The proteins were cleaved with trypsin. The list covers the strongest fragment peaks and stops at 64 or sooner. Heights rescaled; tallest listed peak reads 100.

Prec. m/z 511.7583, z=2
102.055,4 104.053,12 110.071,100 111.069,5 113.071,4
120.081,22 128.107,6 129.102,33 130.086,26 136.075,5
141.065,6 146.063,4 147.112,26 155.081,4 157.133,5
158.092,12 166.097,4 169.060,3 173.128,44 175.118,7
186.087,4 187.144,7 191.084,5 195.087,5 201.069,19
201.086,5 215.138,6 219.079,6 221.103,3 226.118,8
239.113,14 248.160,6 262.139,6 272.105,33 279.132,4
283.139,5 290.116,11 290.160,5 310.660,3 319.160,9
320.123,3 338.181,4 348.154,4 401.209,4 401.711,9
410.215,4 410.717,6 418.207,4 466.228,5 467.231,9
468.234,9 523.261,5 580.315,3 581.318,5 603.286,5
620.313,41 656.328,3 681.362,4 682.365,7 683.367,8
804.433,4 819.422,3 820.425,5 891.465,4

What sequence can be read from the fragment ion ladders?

Charge 2+ and m/z 511.7583 put the neutral mass of the precursor at 1021.502 Da.

y-ion ladder, read starting at the C-terminus, from H2O plus a proton (19.018):
y1 175.118: +156.100 = R
y2 338.181: +163.063 = Y
y(n) 523.261: +185.080 = tentatively A + N, or G + Q, order unknown
y(n) 620.313: +97.052 = P
y(n) 804.433: +184.120 = tentatively A + L/I, order unknown
y(n) 891.465: +87.032 = S
Gap between the last y ion and the whole peptide (MH+): 131.04 = M

The b series is read from the N-terminus and starts from a proton (1.007):
b2 219.079: +218.072 = tentatively A + M(+15.99), or M + S, order unknown
b3 290.116: +71.037 = A

From b 290.116, y 620.313 and the neutral mass: 113.09 = L/I

Partial sequence: MSALP[gap 185.080]YR. L is written for L/I.

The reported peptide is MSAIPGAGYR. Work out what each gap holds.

The gap of 185.080 is GAG, calculated 185.080.
Total: 1021.502 Da calculated, 1021.502 Da from the precursor.

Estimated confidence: confident, 99%
Peak labels: {"immonium M": 104.053, "immonium Y": 136.075, "y1-NH3": 158.092, "y1": 175.118, "int. GAG": 186.087, "a2": 191.084, "b2-H2O": 201.069, "b2": 219.079, "int. PGA": 226.118, "b3-H2O": 272.105, "int. PGAG": 283.139, "b3": 290.116, "y6(2+)": 310.660, "y2": 338.181, "y5": 523.261, "y6-NH3": 603.286, "y6": 620.313, "y8": 804.433, "y9": 891.465}